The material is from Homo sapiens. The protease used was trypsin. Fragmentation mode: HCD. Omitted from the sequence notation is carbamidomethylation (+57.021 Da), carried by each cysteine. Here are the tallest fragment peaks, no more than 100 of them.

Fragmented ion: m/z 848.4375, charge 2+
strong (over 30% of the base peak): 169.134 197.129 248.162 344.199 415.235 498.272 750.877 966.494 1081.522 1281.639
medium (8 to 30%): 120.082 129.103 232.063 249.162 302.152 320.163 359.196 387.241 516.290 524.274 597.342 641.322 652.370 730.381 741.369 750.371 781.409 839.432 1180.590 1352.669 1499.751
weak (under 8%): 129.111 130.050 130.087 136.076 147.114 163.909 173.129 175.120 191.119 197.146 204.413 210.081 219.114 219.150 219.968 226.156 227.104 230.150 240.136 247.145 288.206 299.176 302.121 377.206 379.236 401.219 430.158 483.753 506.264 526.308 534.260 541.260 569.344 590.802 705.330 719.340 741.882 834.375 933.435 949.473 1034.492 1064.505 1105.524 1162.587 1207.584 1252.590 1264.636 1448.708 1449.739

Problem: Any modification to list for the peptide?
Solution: No modification to report.

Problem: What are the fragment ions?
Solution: {"147.11": "y_1 +K", "248.16": "y_2 +T", "377.21": "y_3 +E", "524.27": "y_4 +F", "652.37": "y_5 +K", "781.41": "y_6 +E", "966.49": "y_8 +GQ", "483.75": "y_8^2", "1081.52": "y_9 +D", "541.26": "y_9^2", "1180.59": "y_10 +V", "590.80": "y_10^2", "1281.64": "y_11 +T", "641.32": "y_11^2", "1352.67": "y_12 +A", "1499.75": "y_13 +F", "750.37": "y_13^2", "197.13": "b_2 +PV", "344.20": "b_3 +F", "415.24": "b_4 +A", "730.38": "b_7 +TVD", "1448.71": "b_13", "129.10": "y_1-H2O", "130.09": "y_1-NH3", "230.15": "y_2-H2O", "359.20": "y_3-H2O", "506.26": "y_4-H2O", "949.47": "y_8-NH3", "1162.59": "y_10-H2O", "741.37": "y_13-H2O^2", "498.27": "b_5-H2O", "597.34": "b_6-H2O", "169.13": "a_2", "387.24": "a_4", "839.43": "precursor-H2O^2", "191.12": "int. FA-CO", "219.11": "int. FA", "219.15": "int. VF-CO", "247.15": "int. VF", "302.15": "int. FAT-H2O", "320.16": "int. FAT", "430.16": "int. DGQE", "534.26": "int. EKFE", "120.08": "imm. F", "750.88": "y_13^2 M+1"}

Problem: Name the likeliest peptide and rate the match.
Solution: PVFATVDGQEKFETK
Estimated probability: 0.99

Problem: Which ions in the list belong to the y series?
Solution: y1, y2, y3, y4, y5, y6, y8, y9, y10, y11, y12 and y13.